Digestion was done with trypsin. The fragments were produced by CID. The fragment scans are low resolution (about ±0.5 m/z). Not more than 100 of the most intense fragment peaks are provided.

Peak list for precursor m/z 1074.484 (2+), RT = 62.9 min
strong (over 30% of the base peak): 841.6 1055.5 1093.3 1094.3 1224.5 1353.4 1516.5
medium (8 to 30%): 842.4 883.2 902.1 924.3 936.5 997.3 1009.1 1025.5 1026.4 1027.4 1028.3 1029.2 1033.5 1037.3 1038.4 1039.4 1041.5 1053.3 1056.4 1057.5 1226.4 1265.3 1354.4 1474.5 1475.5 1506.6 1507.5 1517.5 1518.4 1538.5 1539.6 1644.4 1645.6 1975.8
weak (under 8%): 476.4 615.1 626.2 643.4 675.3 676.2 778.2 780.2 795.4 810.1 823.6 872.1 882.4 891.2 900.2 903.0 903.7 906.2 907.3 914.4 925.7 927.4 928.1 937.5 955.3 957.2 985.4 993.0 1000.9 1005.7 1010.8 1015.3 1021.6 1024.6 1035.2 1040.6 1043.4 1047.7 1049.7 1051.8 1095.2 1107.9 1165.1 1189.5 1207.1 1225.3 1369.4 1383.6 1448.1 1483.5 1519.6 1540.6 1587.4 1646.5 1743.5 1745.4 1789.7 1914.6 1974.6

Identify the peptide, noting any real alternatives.
1. LYQVQYEMPLCDQDSTSK (99%)

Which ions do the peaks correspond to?
b5-17	615.1
b6-17	778.2
y7	780.2
b6	795.4
y8	883.2
b7-18	906.2
b7	924.3
y16(2+)	936.5
y17-18(2+)	1009.1
b8-18	1037.3
b8	1055.5
b8 isotope	1056.4
y10	1093.3
y10 isotope	1094.3
y11	1224.5
y11 isotope	1225.3
b10	1265.3
y12	1353.4
y12 isotope	1354.4
b12	1483.5
y13	1516.5
y13 isotope	1517.5
y14	1644.4
y14 isotope	1645.6
y15	1743.5
b16	1914.6

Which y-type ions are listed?
y7, y8, y10, y11, y12, y13, y14, y15 and y16.

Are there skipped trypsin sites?
No missed cleavages.